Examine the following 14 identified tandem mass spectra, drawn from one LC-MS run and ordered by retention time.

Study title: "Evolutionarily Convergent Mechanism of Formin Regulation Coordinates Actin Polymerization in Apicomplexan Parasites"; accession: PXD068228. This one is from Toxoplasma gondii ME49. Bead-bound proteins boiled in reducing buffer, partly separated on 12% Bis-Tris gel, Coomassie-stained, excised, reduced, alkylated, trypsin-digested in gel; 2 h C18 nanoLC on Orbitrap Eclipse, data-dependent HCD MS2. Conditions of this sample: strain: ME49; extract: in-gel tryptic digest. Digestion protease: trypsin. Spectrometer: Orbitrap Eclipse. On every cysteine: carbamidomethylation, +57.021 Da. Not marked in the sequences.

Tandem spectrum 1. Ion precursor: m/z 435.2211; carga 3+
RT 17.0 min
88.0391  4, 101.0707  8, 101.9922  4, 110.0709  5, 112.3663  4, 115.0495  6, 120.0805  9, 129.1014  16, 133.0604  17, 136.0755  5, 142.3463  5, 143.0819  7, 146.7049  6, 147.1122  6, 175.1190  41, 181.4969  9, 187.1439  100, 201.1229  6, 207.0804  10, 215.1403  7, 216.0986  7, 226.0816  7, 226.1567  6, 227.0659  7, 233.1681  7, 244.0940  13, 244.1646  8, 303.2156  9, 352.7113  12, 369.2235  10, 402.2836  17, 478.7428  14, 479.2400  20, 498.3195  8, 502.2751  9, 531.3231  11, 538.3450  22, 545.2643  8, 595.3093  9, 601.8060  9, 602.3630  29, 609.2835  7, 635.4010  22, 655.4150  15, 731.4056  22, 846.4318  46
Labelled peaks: y1 175.1190, y2 303.2156, y3 402.2836, y4 531.3231, y5 602.3630, y6 731.4056, y7 846.4318, y9 2+ 545.2643, y10 2+ 601.8060, b2 215.1403, y8-H2O 2+ 478.7428, y8-NH3 2+ 479.2400, a2 187.1439, int. DQ-CO 216.0986, int. DQ 244.0940, D immonium 88.0391, Q immonium 101.0707
Match: TLDQDEAEVKR
P(correct): 99%

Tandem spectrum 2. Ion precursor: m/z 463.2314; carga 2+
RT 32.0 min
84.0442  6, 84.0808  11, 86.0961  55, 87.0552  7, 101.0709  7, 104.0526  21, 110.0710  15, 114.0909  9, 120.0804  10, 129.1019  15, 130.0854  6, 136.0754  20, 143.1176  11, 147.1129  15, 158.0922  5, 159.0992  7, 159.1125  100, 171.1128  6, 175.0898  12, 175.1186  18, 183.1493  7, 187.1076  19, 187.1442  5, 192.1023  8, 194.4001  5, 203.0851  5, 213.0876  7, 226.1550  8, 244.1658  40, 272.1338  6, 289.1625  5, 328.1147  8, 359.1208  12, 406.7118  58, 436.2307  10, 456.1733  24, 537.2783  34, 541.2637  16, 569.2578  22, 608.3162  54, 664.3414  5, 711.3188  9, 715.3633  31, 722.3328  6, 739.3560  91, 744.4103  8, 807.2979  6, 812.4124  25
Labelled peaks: y1 175.1186, y2 289.1625, y3 436.2307, y4 537.2783, y5 608.3162, y6 739.3560, b2 187.1076, y1-NH3 158.0922, y2-NH3 272.1338, y6-NH3 722.3328, a2 159.1125, int. MA-CO 175.0898, int. MA 203.0851, N immonium 87.0552, M immonium 104.0526, F immonium 120.0804
Match: SVMATFNR
P(correct): 99%

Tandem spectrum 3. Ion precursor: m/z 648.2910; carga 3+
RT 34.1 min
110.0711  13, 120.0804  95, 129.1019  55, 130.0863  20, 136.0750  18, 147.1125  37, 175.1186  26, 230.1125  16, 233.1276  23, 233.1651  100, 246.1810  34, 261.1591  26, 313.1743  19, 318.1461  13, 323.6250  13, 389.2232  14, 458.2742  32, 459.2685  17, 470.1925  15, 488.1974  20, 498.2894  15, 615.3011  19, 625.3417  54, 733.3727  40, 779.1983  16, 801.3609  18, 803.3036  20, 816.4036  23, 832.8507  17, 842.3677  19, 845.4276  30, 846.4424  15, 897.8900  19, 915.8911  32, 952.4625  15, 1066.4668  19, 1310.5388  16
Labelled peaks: y1 147.1125, y2 246.1810, y6 733.3727, y9 1066.4668, y11 1310.5388, b2 261.1591, y1-H2O 129.1019, y1-NH3 130.0863, y5-NH3 615.3011, y7-CH4SO 816.4036, y14-H2O 2+ 832.8507, b8-NH3 2+ 488.1974, a2 233.1651, int. TQ 230.1125, F immonium 120.0804
Match: LFEDKDEDAM(ox)TQEEVK
P(correct): 90%

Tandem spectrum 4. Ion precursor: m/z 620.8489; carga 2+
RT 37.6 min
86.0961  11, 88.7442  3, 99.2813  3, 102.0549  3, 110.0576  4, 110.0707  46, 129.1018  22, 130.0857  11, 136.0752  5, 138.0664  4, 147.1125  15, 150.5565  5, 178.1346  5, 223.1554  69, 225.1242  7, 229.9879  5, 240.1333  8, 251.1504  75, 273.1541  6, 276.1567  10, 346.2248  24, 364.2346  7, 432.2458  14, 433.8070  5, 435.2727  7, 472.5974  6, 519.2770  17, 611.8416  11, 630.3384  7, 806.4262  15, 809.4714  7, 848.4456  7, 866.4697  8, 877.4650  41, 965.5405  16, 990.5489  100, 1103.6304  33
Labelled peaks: y1 147.1125, y2 276.1567, y4 432.2458, y5 519.2770, y8 806.4262, y9 877.4650, y10 990.5489, y11 1103.6304, b2 251.1504, b3 364.2346, b4 435.2727, b9 866.4697, b10 965.5405, y1-H2O 129.1018, y1-NH3 130.0857, b3-H2O 346.2248, a2 223.1554, precursor-H2O 2+ 611.8416, L/I immonium 86.0961, E immonium 102.0549, H immonium 110.0707
Match: HLLASSLSGVEK
P(correct): 99%

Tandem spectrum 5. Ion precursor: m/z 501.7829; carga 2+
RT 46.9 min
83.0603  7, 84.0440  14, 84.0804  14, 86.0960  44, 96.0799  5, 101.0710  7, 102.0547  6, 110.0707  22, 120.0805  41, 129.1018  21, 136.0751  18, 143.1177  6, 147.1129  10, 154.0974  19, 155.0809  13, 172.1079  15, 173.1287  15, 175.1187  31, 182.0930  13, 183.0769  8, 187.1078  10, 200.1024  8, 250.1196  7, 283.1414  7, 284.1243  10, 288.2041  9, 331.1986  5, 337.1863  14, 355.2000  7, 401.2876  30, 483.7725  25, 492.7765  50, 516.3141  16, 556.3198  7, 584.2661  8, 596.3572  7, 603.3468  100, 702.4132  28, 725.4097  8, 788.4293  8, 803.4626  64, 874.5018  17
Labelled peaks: y1 175.1187, y2 288.2041, y3 401.2876, y4 516.3141, y5 603.3468, y6 702.4132, y7 803.4626, y8 874.5018, b2 200.1024, b2-H2O 182.0930, b2-NH3 183.0769, b3-H2O 283.1414, b3-NH3 284.1243, b6-H2O 584.2661, a1 101.0710, a2 172.1079, precursor-H2O 2+ 492.7765, int. VS 187.1078, Q-NH3 immonium 84.0440, L/I immonium 86.0960
Match: QATVSDILR
P(correct): 99%

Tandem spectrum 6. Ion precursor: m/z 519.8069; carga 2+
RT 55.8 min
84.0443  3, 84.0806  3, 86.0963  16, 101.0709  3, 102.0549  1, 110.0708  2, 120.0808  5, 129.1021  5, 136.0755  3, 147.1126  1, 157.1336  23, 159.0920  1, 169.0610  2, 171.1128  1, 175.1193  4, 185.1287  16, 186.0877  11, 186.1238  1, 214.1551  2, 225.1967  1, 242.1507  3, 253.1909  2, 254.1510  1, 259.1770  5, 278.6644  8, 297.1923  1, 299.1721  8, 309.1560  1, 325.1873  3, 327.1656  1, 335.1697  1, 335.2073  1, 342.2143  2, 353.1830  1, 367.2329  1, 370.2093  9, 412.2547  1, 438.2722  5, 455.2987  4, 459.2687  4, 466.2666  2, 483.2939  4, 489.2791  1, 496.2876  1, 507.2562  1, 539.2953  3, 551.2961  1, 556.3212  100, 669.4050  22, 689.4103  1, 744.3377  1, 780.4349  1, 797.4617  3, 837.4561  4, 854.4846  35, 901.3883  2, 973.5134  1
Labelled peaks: y1 175.1193, y5 459.2687, y6 556.3212, y6 2+ 278.6644, y7 669.4050, y7 2+ 335.2073, y8 797.4617, y9 854.4846, b2 185.1287, b3 242.1507, b4 370.2093, b5 483.2939, y6-NH3 539.2953, y8-NH3 780.4349, y9-NH3 837.4561, b4-NH3 353.1830, b5-NH3 466.2666, a2 157.1336, a3 214.1551, a4 342.2143, a5 455.2987, int. LG 171.1128, int. GQ 186.0877, int. LGQ 299.1721, int. LPGG 325.1873, int. LGQL 412.2547, Q-NH3 immonium 84.0443, L/I immonium 86.0963, Q immonium 101.0709
Match: ALGQLPGGLGR
P(correct): 99%

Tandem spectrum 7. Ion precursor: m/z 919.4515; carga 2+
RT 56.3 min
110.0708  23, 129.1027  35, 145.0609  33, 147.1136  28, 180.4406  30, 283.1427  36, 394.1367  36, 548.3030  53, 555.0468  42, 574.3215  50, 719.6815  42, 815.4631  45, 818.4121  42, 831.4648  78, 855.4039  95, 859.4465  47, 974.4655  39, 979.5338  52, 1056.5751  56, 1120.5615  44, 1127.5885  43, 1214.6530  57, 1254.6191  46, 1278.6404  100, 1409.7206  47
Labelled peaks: y1 147.1136, y5 574.3215, y7 815.4631, y10 1120.5615, y12 1278.6404, b2 145.0609, y1-H2O 129.1027, y10-CH4SO 1056.5751
Match: SGSQSLSASM(ox)ALQANLEK
P(correct): 90%

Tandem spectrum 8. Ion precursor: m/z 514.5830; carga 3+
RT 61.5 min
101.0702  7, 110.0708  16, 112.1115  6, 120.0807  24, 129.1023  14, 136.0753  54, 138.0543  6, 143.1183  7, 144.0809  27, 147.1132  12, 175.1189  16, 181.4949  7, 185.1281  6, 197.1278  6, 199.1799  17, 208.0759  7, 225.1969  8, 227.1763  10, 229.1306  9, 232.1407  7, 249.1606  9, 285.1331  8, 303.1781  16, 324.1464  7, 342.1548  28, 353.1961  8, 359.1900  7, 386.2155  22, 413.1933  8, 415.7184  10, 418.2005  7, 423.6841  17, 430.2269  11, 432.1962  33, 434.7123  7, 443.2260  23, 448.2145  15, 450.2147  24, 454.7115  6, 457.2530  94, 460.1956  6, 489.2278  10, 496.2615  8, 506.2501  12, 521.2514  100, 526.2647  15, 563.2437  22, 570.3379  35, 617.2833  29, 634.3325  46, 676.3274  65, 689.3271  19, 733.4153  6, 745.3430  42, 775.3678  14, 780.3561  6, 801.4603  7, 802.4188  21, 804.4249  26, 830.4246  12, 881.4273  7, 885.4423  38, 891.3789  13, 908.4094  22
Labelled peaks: y1 175.1189, y2 232.1407, y3 303.1781, y4 450.2147, y5 521.2514, y6 634.3325, b3 342.1548, b4 489.2278, b5 617.2833, b6 745.3430, b7 908.4094, b7 2+ 454.7115, y4-CH4SO 386.2155, y5-CH4SO 457.2530, y6-CH4SO 570.3379, b3-H2O 324.1464, b7-NH3 891.3789, int. HFQ 413.1933, Q immonium 101.0702, H immonium 110.0708, F immonium 120.0807, Y immonium 136.0753
Match: GFHFQQYIAM(ox)AGR
P(correct): 99%

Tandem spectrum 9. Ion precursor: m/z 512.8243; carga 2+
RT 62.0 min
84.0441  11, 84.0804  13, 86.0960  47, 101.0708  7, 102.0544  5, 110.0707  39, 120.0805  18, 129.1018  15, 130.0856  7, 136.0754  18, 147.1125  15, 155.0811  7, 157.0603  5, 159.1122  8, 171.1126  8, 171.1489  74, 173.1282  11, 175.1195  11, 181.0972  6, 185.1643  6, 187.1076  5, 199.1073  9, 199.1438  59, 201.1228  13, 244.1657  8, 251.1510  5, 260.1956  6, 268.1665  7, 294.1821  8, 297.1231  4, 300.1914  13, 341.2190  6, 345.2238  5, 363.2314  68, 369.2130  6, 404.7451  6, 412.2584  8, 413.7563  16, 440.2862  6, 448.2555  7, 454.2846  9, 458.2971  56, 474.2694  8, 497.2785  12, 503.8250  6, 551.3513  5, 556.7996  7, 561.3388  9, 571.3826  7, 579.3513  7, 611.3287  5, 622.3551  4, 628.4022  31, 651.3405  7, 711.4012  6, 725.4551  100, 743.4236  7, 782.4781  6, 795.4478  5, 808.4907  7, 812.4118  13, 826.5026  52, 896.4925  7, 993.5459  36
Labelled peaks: y1 147.1125, y2 260.1956, y4 458.2971, y5 571.3826, y6 628.4022, y7 725.4551, y7 2+ 363.2314, y8 826.5026, y8 2+ 413.7563, b2 199.1438, b3 300.1914, y1-H2O 129.1018, y1-NH3 130.0856, y4-H2O 440.2862, y8-H2O 808.4907, y8-H2O 2+ 404.7451, y9-H2O 2+ 454.2846, a2 171.1489, int. PG 155.0811, int. GL 171.1126, int. VT-CO 173.1282, int. TP-H2O 181.0972, int. TP 199.1073, int. VT 201.1228, int. PGL 268.1665, int. TPGL 369.2130, int. PGLPTL 579.3513, K-NH3 immonium 84.0804, L/I immonium 86.0960
Match: VVTPGLPTLK
P(correct): 99%

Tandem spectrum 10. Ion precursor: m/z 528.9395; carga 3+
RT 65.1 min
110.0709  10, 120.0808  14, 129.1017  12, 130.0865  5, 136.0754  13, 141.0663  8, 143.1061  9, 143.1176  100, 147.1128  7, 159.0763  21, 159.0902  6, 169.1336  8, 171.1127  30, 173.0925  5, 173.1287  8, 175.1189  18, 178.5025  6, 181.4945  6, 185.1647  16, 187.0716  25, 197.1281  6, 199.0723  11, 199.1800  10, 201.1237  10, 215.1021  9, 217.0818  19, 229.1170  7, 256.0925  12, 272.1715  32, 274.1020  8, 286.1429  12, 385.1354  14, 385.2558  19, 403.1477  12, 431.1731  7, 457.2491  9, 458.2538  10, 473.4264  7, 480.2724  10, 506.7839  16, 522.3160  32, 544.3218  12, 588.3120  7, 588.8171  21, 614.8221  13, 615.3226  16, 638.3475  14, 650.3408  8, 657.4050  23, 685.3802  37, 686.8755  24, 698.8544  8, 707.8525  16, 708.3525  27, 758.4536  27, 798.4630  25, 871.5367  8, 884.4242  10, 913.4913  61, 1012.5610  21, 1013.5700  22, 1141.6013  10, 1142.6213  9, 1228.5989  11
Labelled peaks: y1 175.1189, y2 272.1715, y3 385.2558, y4 522.3160, y5 685.3802, y6 798.4630, y7 913.4913, y7 2+ 457.2491, y8 1012.5610, y8 2+ 506.7839, y9 1141.6013, y10 2+ 614.8221, y11 2+ 650.3408, y12 2+ 707.8525, b2 171.1127, b3 286.1429, y12-H2O 2+ 698.8544, a2 143.1176, int. AS-H2O 141.0663, int. AS 159.0763, int. DA 187.0716, int. SE-H2O 199.0723, int. EV-CO 201.1237, int. VD 215.1021, int. SE 217.0818, int. EV 229.1170, int. DAS-H2O 256.0925, int. DAS 274.1020, int. DASE 403.1477, H immonium 110.0709, Y immonium 136.0754, y10 2+ isotope 615.3226, y12 2+ isotope 708.3525, y8 isotope 1013.5700
Match: AVDASEVDIYHLPR
P(correct): 99%

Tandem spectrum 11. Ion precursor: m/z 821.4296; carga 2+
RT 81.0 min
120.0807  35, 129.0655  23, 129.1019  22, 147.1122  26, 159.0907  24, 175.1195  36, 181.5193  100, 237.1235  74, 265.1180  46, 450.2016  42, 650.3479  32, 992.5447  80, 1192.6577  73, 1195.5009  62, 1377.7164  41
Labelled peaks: y1 147.1122, y5 650.3479, y8 992.5447, y10 1192.6577, y12 1377.7164, b2 265.1180, b4 450.2016, y1-H2O 129.1019, a2 237.1235, F immonium 120.0807
Match: TYNASITLQNELFK
P(correct): 90%

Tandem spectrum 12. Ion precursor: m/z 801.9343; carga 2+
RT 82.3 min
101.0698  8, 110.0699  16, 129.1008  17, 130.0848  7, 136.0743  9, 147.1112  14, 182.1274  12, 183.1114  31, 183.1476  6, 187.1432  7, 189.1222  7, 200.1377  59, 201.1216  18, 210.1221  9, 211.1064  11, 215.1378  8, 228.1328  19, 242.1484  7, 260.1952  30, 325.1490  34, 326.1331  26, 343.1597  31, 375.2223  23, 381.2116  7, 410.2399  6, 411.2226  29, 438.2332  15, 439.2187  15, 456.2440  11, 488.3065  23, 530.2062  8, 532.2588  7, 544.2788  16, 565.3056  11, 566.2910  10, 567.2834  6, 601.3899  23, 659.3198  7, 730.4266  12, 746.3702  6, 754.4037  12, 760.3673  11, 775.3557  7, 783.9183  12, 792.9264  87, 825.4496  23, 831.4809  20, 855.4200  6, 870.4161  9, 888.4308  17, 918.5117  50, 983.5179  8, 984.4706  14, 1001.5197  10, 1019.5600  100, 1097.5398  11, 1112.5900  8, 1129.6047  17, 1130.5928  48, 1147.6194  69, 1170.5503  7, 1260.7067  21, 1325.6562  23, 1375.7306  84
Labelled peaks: y1 147.1112, y2 260.1952, y3 375.2223, y4 488.3065, y5 601.3899, y6 730.4266, y7 831.4809, y8 918.5117, y9 1019.5600, y10 1147.6194, y11 1260.7067, y12 1375.7306, b2 228.1328, b3 343.1597, b4 456.2440, y1-H2O 129.1008, y1-NH3 130.0848, y10-H2O 1129.6047, y10-NH3 1130.5928, y10-H2O 2+ 565.3056, b2-H2O 210.1221, b2-NH3 211.1064, b3-H2O 325.1490, b3-NH3 326.1331, b4-H2O 438.2332, b4-NH3 439.2187, b5-H2O 566.2910, b8-H2O 855.4200, b9-H2O 984.4706, b10-H2O 1097.5398, b12-H2O 1325.6562, a1 101.0698, a2 200.1377, precursor-H2O 2+ 792.9264, int. IQ 242.1484
Match: QVDIQTSTELLDLK
P(correct): 99%

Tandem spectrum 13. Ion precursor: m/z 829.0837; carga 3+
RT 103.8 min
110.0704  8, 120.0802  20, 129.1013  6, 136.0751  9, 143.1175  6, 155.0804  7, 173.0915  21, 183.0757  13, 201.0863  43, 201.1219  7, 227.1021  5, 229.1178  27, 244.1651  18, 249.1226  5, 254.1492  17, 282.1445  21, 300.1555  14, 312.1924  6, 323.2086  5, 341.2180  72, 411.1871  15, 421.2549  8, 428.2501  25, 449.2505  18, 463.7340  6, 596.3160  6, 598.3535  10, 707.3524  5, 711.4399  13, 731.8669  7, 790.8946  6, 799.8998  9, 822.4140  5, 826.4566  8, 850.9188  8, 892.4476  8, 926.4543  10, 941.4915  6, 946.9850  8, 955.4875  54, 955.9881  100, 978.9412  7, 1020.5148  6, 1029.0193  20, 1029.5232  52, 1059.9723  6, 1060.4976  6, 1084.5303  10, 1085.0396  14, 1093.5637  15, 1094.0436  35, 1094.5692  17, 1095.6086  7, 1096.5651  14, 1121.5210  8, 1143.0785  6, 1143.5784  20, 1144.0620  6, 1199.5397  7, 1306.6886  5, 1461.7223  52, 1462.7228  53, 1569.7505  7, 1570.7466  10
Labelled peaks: y2 244.1651, y3 341.2180, y4 428.2501, y6 598.3535, y7 711.4399, y8 826.4566, y9 941.4915, y13 1461.7223, y14 2+ 799.8998, y17 2+ 955.4875, y18 2+ 1029.0193, y20 2+ 1143.0785, b2 201.0863, b3 300.1555, y1-H2O 129.1013, y3-H2O 323.2086, y14-H2O 2+ 790.8946, y18-NH3 2+ 1020.5148, y19-H2O 2+ 1084.5303, y19-NH3 2+ 1085.0396, b2-H2O 183.0757, b3-H2O 282.1445, b4-H2O 411.1871, a2 173.0915, int. IS 201.1219, int. PE 227.1021, int. VE 229.1178, int. PLT 312.1924, int. PLTH 449.2505, H immonium 110.0704, F immonium 120.0802, y17 2+ isotope 955.9881, y13 isotope 1462.7228
Match: EAVEFPLTHPEFFDDIGISPPK
P(correct): 99%

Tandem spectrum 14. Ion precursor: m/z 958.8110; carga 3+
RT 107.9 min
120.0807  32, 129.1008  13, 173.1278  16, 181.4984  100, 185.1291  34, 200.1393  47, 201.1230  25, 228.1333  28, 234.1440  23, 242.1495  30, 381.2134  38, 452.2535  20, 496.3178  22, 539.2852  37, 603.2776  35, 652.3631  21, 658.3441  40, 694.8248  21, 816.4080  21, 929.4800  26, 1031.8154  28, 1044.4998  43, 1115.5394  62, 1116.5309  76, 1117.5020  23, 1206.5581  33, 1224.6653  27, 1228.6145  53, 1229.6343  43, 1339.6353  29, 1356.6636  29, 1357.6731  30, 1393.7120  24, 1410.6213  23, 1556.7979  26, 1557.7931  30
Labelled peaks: y2 234.1440, y3 381.2134, y4 452.2535, y5 539.2852, y6 652.3631, y8 929.4800, y9 1044.4998, y10 1115.5394, y11 1228.6145, y12 1356.6636, y14 1556.7979, b2 185.1291, b7 658.3441, y1-H2O 129.1008, y12-NH3 1339.6353, b12-NH3 1117.5020, int. LS-CO 173.1278, int. LS 201.1230, int. LQ 242.1495, F immonium 120.0807, y12 isotope 1357.6731, y14 isotope 1557.7931
Match: IAETSGVSGGM(ox)QALSLQLADNYISAFSK
P(correct): 90%